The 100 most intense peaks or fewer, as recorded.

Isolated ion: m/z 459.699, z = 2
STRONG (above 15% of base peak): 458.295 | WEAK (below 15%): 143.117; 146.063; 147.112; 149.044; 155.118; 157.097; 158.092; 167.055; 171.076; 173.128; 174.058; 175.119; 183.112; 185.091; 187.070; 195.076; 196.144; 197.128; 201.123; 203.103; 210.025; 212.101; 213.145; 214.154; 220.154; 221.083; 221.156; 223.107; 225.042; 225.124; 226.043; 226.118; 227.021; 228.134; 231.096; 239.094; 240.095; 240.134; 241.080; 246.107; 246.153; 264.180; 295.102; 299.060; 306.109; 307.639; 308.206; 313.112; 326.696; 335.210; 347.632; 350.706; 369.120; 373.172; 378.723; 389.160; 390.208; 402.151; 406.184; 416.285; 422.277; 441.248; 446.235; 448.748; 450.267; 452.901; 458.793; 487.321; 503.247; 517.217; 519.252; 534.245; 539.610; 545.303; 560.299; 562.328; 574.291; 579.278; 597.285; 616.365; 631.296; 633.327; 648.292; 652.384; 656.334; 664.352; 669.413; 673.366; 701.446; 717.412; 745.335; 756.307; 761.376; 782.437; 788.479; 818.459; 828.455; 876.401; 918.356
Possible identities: {"[+42.0106]-MNPQC[+57.0215]AR": "very strong, 99%"}
Modified residues: acetylation on the N-terminus and carbamidomethylation on C5
Calculated mass: 917.3848 Da
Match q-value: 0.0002
Protein's organism: Homo sapiens
Neutral mass: 917.383 Da
Ion assignments: 146.063 a1; 158.092 y1-NH3; 174.058 b1; 175.119 y1; 246.153 y2; 307.639 y5-NH3²⁺; 373.172 y6²⁺; 389.160 y3-NH3; 406.184 y3; 517.217 y4-NH3; 534.245 y4; 631.296 y5; 745.335 y6

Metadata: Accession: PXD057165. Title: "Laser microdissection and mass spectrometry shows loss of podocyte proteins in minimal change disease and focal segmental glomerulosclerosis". Organism of origin: Homo sapiens. Sample conditions: material: kidney glomeruli (laser-microdissected, FFPE biopsy); clinical group: membranous nephropathy. Proteins were proteolysed with trypsin. Data were collected on Q Exactive.